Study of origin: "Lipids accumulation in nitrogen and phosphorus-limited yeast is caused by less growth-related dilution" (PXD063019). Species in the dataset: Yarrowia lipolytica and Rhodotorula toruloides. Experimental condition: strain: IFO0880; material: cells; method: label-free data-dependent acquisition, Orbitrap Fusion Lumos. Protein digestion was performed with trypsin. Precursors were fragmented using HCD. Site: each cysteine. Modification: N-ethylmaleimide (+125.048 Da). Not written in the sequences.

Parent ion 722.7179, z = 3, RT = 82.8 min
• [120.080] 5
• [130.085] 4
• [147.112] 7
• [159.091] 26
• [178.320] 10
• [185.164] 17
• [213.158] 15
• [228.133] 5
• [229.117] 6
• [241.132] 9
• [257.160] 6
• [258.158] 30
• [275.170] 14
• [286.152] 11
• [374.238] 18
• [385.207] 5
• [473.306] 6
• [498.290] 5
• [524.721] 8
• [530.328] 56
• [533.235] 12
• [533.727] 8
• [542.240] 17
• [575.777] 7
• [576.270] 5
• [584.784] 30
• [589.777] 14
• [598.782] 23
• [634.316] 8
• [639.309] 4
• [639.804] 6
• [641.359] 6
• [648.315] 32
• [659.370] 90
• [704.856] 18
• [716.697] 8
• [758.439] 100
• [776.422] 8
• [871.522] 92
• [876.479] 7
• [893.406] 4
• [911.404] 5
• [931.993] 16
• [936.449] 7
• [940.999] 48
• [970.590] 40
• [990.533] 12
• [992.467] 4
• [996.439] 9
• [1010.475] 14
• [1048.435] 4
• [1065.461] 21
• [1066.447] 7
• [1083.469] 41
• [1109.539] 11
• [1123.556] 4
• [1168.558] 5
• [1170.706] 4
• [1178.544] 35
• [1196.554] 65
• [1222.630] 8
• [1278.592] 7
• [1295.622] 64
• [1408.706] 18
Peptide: WVESIHDESIVLVEGVVQK, 99%
Modifications: none
Molecular formula: C98H156N24O31
Precursor error: -2.3 ppm
Bond coverage: 15 of 18
Peaks accounted for: y1-17 at 130.085 | y1 at 147.112 | imm. W at 159.091 | internal-IV-28 at 185.164 | internal-IV at 213.158 | internal-VQ at 228.133 | internal-VE at 229.117 | y2-18 at 257.160 | a2 at 258.158 | y2 at 275.170 | b2 at 286.152 | y3 at 374.238 | internal-VEGV at 385.207 | y4 at 473.306 | y5 at 530.328 | b9-18^2 at 533.235 | b9^2 at 542.240 | b10-18^2 at 589.777 | b10^2 at 598.782 | b11-18^2 at 639.309 | y6-18 at 641.359 | b11^2 at 648.315 | y6 at 659.370 | b12^2 at 704.856 | y7 at 758.439 | y14^2 at 776.422 | y8 at 871.522 | y16^2 at 876.479 | y17-18^2 at 931.993 | y17^2 at 940.999 | y9 at 970.590 | y18^2 at 990.533 | b8 at 996.439 | b9-18 at 1065.461 | b9 at 1083.469 | a10 at 1168.558 | y11 at 1170.706 | b10-18 at 1178.544 | b10 at 1196.554 | b11 at 1295.622 | b12 at 1408.706